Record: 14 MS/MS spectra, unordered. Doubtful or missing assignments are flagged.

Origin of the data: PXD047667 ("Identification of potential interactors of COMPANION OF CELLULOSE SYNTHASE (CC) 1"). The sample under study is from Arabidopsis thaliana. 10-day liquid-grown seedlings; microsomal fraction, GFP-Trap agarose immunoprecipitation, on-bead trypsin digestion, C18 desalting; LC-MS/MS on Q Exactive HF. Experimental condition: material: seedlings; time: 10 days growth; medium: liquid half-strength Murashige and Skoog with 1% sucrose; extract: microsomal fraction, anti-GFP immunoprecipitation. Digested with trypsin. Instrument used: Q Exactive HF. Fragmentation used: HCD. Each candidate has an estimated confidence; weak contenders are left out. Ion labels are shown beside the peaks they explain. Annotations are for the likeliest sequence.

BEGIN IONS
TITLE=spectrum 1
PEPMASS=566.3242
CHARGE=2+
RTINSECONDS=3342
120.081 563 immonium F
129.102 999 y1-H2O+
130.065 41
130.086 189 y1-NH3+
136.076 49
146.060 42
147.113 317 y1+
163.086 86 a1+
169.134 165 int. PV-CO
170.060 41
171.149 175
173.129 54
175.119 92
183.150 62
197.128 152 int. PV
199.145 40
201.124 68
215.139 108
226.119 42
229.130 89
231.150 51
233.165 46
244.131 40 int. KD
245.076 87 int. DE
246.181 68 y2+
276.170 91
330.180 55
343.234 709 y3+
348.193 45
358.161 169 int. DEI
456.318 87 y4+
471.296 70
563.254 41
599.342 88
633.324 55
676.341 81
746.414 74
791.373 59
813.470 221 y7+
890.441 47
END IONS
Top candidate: [+43.0058]-FKDEIIPVK (90%)
Elemental formula: C53H86N12O15; Monoisotopic mass: 1130.6336 Da; Measured neutral mass: 1130.634 Da

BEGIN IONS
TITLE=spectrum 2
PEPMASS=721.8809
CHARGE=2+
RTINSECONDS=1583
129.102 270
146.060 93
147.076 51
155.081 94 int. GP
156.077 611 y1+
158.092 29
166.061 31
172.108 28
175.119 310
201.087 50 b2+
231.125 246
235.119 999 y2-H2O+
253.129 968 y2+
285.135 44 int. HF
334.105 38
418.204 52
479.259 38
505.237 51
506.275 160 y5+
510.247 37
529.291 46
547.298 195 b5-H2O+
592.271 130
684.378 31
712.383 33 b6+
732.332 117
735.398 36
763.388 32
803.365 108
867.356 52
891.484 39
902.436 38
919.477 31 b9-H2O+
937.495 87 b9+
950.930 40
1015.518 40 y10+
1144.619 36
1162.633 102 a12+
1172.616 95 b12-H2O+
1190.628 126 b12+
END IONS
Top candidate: EAVKHFGPAPGVPH (90%)
Elemental formula: C67H99N19O17; Monoisotopic mass: 1441.7466 Da; Measured neutral mass: 1441.747 Da

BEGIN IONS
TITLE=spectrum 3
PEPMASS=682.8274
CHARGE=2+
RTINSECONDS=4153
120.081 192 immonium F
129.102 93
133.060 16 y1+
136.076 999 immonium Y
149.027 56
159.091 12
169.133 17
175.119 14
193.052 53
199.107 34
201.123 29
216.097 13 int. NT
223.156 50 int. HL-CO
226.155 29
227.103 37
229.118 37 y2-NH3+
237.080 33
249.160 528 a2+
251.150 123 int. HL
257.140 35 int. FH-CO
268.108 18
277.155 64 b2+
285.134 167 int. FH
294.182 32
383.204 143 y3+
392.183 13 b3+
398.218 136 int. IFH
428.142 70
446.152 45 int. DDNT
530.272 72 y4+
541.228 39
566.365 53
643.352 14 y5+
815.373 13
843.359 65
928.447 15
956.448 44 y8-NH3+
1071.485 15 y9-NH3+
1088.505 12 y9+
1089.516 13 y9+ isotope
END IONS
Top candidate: YLDDNTIFHLN (99%)
Elemental formula: C62H89N15O20; Monoisotopic mass: 1363.6408 Da; Measured neutral mass: 1363.640 Da

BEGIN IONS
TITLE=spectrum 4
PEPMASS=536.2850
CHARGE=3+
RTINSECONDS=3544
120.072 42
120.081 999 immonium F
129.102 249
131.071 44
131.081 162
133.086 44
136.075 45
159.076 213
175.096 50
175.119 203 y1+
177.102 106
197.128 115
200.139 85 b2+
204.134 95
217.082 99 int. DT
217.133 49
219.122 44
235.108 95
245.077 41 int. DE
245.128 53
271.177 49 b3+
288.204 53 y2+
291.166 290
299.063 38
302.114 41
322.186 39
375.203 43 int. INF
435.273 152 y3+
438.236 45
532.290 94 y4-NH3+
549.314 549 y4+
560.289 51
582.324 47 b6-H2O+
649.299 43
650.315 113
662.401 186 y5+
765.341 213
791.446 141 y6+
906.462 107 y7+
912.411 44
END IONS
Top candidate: AKADTLTDEINFLR (99%)
Elemental formula: C70H115N19O24; Monoisotopic mass: 1605.8362 Da; Measured neutral mass: 1605.833 Da

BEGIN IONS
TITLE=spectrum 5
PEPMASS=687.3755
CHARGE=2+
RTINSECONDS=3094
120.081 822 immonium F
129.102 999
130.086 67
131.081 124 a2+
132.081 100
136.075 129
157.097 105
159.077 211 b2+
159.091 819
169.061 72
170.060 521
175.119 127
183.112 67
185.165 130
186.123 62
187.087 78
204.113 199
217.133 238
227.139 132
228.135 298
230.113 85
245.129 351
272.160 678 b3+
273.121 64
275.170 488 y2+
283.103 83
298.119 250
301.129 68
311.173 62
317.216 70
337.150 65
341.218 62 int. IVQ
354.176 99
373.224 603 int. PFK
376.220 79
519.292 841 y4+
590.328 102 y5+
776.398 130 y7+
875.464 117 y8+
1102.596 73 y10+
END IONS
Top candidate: SAIVQVDAAPFKQ (99%)
Elemental formula: C62H100N16O19; Monoisotopic mass: 1372.7351 Da; Measured neutral mass: 1372.736 Da

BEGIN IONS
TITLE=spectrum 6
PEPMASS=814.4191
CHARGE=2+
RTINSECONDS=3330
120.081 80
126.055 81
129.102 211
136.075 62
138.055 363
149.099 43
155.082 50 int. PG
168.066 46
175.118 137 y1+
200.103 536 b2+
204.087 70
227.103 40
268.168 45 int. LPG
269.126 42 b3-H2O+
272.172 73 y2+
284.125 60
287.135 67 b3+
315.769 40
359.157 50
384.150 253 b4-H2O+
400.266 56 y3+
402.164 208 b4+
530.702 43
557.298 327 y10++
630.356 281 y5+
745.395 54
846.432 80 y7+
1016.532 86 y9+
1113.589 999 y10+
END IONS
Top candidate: [+43.0058]-GVSDLPGLTDTEKPR (85%); else anything else (15%)
Elemental formula: C68H114N20O26; Monoisotopic mass: 1626.8213 Da; Measured neutral mass: 1626.824 Da

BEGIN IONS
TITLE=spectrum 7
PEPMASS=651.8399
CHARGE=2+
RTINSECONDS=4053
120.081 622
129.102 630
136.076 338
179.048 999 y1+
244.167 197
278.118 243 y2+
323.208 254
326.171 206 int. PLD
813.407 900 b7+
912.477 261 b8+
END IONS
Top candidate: RTETPLDVLVC[+57.0215] (90%)
Elemental formula: C55H95N15O19S; Monoisotopic mass: 1301.6649 Da; Measured neutral mass: 1301.665 Da

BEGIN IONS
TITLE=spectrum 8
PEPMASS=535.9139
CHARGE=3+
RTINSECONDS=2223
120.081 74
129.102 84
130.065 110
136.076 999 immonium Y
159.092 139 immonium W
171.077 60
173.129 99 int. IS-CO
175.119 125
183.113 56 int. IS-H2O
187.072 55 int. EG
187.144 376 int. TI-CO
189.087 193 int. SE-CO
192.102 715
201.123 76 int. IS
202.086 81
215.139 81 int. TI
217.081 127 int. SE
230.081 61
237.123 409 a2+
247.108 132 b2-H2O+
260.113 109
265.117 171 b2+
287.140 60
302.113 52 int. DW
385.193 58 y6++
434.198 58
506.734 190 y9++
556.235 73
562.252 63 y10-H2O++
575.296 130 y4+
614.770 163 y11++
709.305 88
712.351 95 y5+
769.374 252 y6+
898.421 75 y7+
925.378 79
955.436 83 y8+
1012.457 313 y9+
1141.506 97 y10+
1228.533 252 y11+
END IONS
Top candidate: YTISEGGEGHRDWV (99%)
Elemental formula: C70H100N20O24; Monoisotopic mass: 1604.7219 Da; Measured neutral mass: 1604.720 Da

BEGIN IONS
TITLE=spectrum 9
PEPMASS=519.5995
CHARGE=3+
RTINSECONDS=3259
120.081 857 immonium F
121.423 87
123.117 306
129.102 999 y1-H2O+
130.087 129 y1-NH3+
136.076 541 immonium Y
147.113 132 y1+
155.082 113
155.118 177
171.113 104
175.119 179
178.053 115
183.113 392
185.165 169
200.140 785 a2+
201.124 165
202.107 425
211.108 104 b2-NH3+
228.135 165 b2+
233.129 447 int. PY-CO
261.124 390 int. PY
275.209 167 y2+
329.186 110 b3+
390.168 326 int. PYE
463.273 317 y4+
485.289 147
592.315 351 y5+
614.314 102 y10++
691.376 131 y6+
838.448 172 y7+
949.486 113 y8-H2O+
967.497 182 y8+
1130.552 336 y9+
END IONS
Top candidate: NLTPYEFVEGMKK via the M+1 peak (99%)
Elemental formula: C71H110N16O21S; Monoisotopic mass: 1554.7752 Da; Measured neutral mass: 1555.777 Da (M+1 peak)

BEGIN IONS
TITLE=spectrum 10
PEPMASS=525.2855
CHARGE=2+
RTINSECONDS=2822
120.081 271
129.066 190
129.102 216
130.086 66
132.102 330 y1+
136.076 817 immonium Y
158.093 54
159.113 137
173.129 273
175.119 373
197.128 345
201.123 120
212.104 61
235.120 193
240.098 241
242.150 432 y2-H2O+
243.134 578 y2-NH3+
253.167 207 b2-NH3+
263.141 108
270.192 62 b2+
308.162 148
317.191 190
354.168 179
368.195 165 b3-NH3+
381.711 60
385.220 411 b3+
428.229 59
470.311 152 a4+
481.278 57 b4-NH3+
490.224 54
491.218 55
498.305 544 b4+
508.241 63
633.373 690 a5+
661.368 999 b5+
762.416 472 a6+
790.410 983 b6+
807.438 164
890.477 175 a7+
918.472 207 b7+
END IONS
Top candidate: IRDLYEQL (99%)
Elemental formula: C47H76N12O15; Monoisotopic mass: 1048.5553 Da; Measured neutral mass: 1048.556 Da

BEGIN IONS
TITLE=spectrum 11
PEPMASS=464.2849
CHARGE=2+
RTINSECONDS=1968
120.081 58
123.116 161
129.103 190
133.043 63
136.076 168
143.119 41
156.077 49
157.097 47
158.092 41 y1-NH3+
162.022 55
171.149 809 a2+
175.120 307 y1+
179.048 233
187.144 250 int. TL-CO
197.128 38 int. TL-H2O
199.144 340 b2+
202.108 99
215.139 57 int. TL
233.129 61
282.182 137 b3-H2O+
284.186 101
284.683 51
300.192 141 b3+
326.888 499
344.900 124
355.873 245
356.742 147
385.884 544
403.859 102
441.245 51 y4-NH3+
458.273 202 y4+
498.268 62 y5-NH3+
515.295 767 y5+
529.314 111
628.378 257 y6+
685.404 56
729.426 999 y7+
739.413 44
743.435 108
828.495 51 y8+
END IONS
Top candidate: VVTLGPSVR (99%)
Elemental formula: C41H74N12O12; Monoisotopic mass: 926.5549 Da; Measured neutral mass: 926.555 Da

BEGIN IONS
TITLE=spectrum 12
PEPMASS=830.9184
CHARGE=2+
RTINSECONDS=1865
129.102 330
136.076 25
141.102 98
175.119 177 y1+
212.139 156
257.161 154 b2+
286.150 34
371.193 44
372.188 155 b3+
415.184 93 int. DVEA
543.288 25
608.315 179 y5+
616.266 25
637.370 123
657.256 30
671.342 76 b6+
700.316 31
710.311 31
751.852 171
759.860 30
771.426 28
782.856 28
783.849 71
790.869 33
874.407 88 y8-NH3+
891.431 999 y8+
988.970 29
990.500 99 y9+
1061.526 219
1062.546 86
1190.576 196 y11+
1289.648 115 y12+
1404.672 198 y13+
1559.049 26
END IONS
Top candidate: [+57.0215]-AKDVEAVPGEGFQTR (70%); else anything else (30%)
Measured neutral mass: 1659.822 Da

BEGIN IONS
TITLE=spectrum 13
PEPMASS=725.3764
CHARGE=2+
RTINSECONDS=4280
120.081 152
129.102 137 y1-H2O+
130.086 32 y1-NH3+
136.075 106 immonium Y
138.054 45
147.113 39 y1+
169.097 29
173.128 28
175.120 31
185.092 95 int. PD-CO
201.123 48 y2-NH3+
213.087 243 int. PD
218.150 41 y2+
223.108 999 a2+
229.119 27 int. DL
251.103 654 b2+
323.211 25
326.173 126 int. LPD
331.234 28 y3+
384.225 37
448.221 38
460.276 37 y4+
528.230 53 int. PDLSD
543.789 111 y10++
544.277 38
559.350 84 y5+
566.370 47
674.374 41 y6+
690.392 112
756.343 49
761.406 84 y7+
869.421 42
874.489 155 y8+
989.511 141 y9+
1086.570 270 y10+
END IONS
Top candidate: SYLPDLSDVELAK (99%)
Elemental formula: C65H104N14O23; Monoisotopic mass: 1448.7399 Da; Measured neutral mass: 1448.738 Da

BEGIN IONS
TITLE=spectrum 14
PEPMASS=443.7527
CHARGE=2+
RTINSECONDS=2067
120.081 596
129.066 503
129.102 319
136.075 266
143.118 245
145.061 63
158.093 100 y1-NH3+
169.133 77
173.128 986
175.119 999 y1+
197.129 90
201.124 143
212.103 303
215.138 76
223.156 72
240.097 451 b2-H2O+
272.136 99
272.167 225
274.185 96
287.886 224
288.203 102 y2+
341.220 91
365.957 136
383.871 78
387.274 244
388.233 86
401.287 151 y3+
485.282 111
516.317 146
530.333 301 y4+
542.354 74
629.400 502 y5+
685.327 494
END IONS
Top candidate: EQVELLR (90%)
Elemental formula: C38H67N11O13; Monoisotopic mass: 885.4920 Da; Measured neutral mass: 885.491 Da